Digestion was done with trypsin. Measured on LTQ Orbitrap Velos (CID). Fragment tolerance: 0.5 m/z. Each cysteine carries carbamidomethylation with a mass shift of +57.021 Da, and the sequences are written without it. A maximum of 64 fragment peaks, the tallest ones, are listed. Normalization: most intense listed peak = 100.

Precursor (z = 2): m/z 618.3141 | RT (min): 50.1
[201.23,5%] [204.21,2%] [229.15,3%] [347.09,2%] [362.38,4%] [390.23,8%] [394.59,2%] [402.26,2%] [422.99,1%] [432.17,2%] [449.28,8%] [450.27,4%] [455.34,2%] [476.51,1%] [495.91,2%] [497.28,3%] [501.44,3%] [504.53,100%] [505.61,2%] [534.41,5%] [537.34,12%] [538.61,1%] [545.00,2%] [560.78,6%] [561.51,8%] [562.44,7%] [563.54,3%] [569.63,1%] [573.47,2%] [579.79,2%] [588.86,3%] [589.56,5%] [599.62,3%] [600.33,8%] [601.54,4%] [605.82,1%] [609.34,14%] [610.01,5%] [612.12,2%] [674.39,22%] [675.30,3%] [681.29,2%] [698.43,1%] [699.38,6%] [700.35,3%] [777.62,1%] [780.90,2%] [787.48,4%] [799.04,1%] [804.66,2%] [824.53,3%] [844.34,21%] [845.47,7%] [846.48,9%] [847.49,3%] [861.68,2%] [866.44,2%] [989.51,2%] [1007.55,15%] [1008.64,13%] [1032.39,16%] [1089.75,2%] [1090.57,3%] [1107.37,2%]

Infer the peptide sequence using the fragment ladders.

For precursor m/z 618.3141 and charge 2+: neutral mass 1234.614 Da.

y-ion series, C-terminus onward, starting at 19.018 (water plus a proton):
y2 204.21: +185.19 = a gap that may be A + N, or G + K/Q (this step gives no order)
y3 390.23: +186.02 = W
y4 537.34: +147.11 = F
y5 674.39: +137.05 = H
y6 787.48: +113.09 = L/I
y7 844.34: +56.86 = G
y8 1007.55: +163.21 = Y
MH+ minus the last y ion: 228.07 = a gap that may be D + L/I, or E + V, or M + P, or N + N (this step gives no order)

b series | from N-terminus | start H+ (1.007):
b2 229.15: +228.14 = a gap that may be D + L/I, or E + V, or M + P, or N + N (this step gives no order)
b4 449.28: +220.13 = a gap that may be G + Y (this step gives no order)
b6 699.38: +250.10 = a gap that may be H + L/I, or S + Y (this step gives no order)
b7 846.48: +147.10 = F
b8 1032.39: +185.91 = W
What remains between the final b ion and the whole peptide (MH+, less water)? 185.22 = a gap that may be A + N, or G + K/Q (this step gives no order)

Together the steps give (228.14 Da)YGLHFW(185.19 Da), with each open stretch written as its mass. Read L as L or I.

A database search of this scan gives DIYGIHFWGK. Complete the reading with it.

- DI: calculated 228.111, observed 228.14
- GK: calculated 185.116, observed 185.19
Whole peptide: calculated 1234.613 Da, measured 1234.614.

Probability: 99%
What each peak is: {"201.23": "a2", "204.21": "y2", "229.15": "b2", "390.23": "y3", "449.28": "b4", "504.53": "y8(2+)", "534.41": "a5", "537.34": "y4", "609.34": "prec-H2O(2+)", "674.39": "y5", "675.30": "y5 iso1", "681.29": "b6-H2O", "699.38": "b6", "700.35": "b6 iso1", "787.48": "y6", "844.34": "y7", "845.47": "y7 iso1", "846.48": "b7", "847.49": "b7 iso1", "1007.55": "y8", "1032.39": "b8"}